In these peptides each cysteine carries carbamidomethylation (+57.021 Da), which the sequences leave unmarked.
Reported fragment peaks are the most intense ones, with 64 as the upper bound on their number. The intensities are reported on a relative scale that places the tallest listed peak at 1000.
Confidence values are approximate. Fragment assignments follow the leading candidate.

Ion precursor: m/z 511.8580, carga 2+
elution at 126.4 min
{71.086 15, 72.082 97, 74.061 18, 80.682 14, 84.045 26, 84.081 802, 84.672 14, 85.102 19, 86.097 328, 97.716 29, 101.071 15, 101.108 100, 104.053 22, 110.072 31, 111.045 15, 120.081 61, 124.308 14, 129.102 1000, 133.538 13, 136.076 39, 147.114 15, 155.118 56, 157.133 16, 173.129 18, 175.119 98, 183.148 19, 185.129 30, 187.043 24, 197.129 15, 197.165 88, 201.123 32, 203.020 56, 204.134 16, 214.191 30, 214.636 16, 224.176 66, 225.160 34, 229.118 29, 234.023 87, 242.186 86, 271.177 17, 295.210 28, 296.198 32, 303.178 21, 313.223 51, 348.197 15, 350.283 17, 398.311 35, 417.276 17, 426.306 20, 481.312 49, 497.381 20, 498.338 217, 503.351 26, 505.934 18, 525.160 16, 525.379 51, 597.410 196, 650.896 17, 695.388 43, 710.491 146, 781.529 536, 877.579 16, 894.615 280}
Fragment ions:
  175.119 y1 +R
  498.338 y4 +PIL
  597.410 y5 +V
  710.491 y6 +I
  781.529 y7 +A
  894.615 y8 +L
  242.186 b2 +KL
  313.223 b3 +A
  426.306 b4 +I
  525.379 b5 +V
  271.177 y2-NH3
  481.312 y4-NH3
  877.579 y8-NH3
  224.176 b2-H2O
  225.160 b2-NH3
  295.210 b3-H2O
  296.198 b3-NH3
  101.108 a1
  214.191 a2
  398.311 a4
  497.381 a5
  503.351 precursor-NH3^2+
  157.133 internal LA-CO
  185.129 internal LA
  197.129 internal VP
  72.082 V immonium
  84.081 K-NH3 immonium
  86.097 L/I immonium
Peptide candidates:
* KLAIVPILR - secure
Theoretical neutral mass: 1021.7012 Da
Error: +0.3 ppm
Share of listed intensity explained: 64%
Source protein: Uracil phosphoribosyltransferase (upp, P67395)
Position in protein: 71-79
Observed mass: 1021.701 Da

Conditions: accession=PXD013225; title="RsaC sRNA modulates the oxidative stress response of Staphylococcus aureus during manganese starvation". The sample originates from Staphylococcus aureus. Proteolytic enzyme: trypsin.